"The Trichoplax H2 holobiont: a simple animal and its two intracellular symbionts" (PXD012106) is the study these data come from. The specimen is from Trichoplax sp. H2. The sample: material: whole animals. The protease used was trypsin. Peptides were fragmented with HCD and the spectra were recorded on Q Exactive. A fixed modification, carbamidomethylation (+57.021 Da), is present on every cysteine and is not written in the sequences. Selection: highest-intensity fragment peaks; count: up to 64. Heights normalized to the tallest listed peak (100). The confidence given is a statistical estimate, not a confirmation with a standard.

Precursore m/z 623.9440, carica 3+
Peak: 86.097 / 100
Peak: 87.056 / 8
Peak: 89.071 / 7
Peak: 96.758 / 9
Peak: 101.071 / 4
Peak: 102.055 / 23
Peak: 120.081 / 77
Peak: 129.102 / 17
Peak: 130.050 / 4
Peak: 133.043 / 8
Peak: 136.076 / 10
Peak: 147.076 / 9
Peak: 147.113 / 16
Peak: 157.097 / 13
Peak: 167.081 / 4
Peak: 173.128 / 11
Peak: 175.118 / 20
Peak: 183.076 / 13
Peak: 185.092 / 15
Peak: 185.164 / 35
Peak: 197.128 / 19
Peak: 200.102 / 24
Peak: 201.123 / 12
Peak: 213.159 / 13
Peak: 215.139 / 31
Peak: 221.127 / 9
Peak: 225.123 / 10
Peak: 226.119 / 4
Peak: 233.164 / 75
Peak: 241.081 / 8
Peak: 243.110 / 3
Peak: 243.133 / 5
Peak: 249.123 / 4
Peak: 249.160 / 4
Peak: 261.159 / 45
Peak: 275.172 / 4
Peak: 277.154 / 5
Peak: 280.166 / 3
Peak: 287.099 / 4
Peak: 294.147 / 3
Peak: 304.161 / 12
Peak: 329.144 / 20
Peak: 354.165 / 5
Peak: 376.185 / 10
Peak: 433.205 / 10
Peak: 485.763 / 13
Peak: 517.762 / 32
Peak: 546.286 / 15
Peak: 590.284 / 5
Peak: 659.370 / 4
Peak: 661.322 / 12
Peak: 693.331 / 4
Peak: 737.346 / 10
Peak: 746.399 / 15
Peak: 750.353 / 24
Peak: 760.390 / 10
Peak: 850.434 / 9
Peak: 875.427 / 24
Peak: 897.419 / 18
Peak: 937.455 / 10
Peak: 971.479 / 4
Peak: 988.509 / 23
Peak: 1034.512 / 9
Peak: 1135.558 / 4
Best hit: AQEICNQEFGNFQER, probability 99%
PTMs: only the fixed ones
Mass error: -0.5 ppm
Bond coverage: 7 of 14
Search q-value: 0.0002
Order not shown by the fragments: A1-Q2, I4-E8, N11-Q13
Fragment ions: y1 +R at 175.118; y2 +E at 304.161; y5 +NFQ at 693.331; y6 +G at 750.353; y7 +F at 897.419; b2 +AQ at 200.102; b3 +E at 329.144; b2-NH3 at 183.076; Imm-L/I at 86.097; Imm-N at 87.056; Imm-Q at 101.071; Imm-E at 102.055; Imm-F at 120.081; Imm-C(cam) at 133.043
Further peaks fit a co-eluting peptide: IFLDVANSNKQ (2+), giving y1 at 147.076; b2 at 261.159; y2 at 275.172; y5 at 590.284; b6 at 659.370; y6 at 661.322; y7 at 760.390; y9 at 988.509